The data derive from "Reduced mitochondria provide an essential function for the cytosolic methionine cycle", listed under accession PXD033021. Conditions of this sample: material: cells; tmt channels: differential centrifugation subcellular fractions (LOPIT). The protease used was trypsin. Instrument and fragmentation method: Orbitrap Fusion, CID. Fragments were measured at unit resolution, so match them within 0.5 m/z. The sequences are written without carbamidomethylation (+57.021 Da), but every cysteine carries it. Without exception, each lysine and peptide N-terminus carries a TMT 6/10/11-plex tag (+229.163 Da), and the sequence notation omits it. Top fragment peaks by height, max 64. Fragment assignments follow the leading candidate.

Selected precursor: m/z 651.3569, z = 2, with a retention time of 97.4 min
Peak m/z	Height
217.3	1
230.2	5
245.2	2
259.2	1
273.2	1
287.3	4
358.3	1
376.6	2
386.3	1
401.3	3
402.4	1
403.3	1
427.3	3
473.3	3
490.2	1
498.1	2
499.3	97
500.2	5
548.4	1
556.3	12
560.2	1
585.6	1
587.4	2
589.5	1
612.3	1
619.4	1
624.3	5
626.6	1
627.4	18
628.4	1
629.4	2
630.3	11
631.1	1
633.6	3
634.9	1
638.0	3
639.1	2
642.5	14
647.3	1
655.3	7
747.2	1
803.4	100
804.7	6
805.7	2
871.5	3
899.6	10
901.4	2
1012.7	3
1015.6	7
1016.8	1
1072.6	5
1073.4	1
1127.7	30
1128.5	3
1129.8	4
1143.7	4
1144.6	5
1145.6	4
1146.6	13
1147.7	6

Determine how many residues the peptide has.
10 residues in total.

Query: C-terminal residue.
Arginine, symbol R.

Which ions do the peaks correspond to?
287.3 b1, 499.3 b3, 500.2 b3 M+1, 556.3 b4, 627.4 a5, 630.3 y5-NH3, 631.1 y5-NH3 M+1, 642.5 parent-H2O++, 655.3 b5, 803.4 y7, 899.6 b7, 1012.7 b8, 1015.6 y9, 1016.8 y9 M+1, 1127.7 b9, 1128.5 b9 M+1

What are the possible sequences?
{"GPDGVPFIDR": "secure"}

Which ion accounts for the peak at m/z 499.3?
The ion at m/z 499.3 is b3, corresponding to the first 3 residues (GPD), charge 1+.

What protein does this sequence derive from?
CAMK protein kinase (PAPYR_6893, A0ABQ8UIU9), residues 86 to 95 (not unique: other genes encoding it, 2).

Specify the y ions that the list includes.
y7 and y9.

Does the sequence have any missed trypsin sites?
No missed sites.